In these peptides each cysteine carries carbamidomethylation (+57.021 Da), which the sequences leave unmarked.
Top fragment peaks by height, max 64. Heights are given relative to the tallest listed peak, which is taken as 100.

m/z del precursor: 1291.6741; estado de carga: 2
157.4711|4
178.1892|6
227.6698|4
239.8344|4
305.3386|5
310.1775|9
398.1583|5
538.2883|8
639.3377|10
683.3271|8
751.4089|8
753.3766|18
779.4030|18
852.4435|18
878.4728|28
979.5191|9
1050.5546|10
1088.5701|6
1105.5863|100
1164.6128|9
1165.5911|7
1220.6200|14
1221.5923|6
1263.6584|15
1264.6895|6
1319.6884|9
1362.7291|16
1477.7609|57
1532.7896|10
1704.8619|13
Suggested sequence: no peptide assigned
Measured neutral mass: 2581.334 Da

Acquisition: In terms of species, the sample is from Homo sapiens. The sample: material: retinal pigment epithelium, organelle-enriched fraction; clinical group: early AMD (Minnesota Grading System stage 2). Protease for the digest: trypsin. Instrument = Orbitrap Fusion Lumos.